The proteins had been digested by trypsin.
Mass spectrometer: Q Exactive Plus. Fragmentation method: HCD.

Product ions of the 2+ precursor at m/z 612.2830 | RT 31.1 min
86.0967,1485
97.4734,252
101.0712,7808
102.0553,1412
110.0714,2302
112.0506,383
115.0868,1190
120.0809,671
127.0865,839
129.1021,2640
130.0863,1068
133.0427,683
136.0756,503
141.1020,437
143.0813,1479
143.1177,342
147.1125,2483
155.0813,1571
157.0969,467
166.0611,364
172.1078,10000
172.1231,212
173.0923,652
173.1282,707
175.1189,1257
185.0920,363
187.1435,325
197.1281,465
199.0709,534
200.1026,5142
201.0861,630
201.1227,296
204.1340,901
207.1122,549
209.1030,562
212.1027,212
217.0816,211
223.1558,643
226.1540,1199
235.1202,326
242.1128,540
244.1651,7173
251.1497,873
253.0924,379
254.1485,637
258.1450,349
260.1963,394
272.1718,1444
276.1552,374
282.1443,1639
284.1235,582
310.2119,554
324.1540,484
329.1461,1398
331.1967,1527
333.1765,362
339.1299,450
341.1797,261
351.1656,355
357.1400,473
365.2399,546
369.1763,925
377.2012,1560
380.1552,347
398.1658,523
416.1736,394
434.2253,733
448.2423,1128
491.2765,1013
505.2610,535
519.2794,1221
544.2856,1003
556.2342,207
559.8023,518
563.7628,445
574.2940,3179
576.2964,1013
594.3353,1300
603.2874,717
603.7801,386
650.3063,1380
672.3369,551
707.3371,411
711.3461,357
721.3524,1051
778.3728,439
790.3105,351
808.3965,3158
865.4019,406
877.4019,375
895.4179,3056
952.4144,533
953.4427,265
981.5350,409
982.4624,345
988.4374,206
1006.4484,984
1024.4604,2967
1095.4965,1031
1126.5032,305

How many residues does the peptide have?
12 residues in total.

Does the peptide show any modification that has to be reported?
Yes, as follows: carbamidomethylation on the N-terminus.

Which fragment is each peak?
147.1125,y1
276.1552,y2
377.2012,y3
448.2423,y4
519.2794,y5
650.3063,y6
721.3524,y7
808.3965,y8
895.4179,y9
1024.4604,y10
1095.4965,y11
200.1026,b2
329.1461,b3
416.1736,b4
129.1021,y1-H2O
130.0863,y1-NH3
258.1450,y2-H2O
877.4019,y9-H2O
1006.4484,y10-H2O
398.1658,b4-H2O
556.2342,b6-H2O
101.0712,a1
172.1078,a2
115.0868,AA-CO internal
143.0813,AA internal
155.0813,AT-H2O internal
173.0923,AT internal
199.0709,ES-H2O internal
201.0861,AE internal
217.0816,ES internal
102.0553,immonium E

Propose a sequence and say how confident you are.
1) [+57.0215]-AAESSAMAATEK | 0.85

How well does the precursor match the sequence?
The m/z calculates to 612.2823, so the error is +1.2 ppm.

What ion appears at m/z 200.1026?
mz=200.1026; ion=b2; description=the first 2 residues (AA), charge 1+

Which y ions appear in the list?
y1, y2, y3, y4, y5, y6, y7, y8, y9, y10 and y11.

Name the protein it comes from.
NADH dehydrogenase [ubiquinone] 1 alpha subcomplex subunit 7 (Ndufa7, Q9Z1P6), residues 81 to 92.